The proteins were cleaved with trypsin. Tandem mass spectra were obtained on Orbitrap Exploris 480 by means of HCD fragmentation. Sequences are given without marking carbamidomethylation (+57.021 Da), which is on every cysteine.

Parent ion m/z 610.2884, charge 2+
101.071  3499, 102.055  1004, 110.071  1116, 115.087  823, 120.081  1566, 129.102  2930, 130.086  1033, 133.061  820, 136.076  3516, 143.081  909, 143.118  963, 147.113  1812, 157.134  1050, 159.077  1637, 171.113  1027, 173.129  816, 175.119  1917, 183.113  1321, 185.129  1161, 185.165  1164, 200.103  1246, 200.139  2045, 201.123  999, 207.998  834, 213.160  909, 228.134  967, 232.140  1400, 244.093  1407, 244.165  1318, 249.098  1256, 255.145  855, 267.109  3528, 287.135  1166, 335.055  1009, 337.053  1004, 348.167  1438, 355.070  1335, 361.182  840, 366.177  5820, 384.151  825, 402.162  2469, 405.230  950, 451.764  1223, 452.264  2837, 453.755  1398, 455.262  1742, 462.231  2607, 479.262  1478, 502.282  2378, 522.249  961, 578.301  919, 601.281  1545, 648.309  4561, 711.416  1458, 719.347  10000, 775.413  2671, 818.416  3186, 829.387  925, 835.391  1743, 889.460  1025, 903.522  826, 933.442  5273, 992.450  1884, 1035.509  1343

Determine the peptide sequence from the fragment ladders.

The precursor m/z of 610.2884 at charge 2+ translates to a neutral mass of 1218.562 Da.

Start at 19.018 (water plus a proton) and follow the y series from the C-terminus:
y1 175.119: +156.101 = R
y2 232.140: +57.021 = G
y3 361.182: +129.042 = E
y4 462.231: +101.049 = T
y5 648.309: +186.078 = W
y6 719.347: +71.038 = A
y7 818.416: +99.069 = V
y8 933.442: +115.026 = D
Remainder from the last y ion to MH+: 286.13 = unidentified residues

The b series goes from the N-terminus, and its starting value is a proton (1.007):
b2 159.077: +158.070 = tentatively A + S, or G + T, order unknown
b3 287.135: +128.058 = Q
b4 402.162: +115.027 = D

Together the steps give [gap 158.070]QDVAWTEGR, with each open stretch written as its mass.

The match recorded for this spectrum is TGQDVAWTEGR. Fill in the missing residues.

TG weighs 158.069, for the gap of 158.070.
The whole peptide comes to 1218.563 Da, against 1218.562 measured.

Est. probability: 0.99
Ions assigned: 175.119 is y1 +R, 232.140 is y2 +G, 361.182 is y3 +E, 462.231 is y4 +T, 648.309 is y5 +W, 719.347 is y6 +A, 818.416 is y7 +V, 933.442 is y8 +D, 159.077 is b2 +TG, 287.135 is b3 +Q, 402.162 is b4 +D, 522.249 is y9-18^2+, 384.151 is b4-18, 601.281 is prec-18^2+, 101.071 is imm. Q, 102.055 is imm. E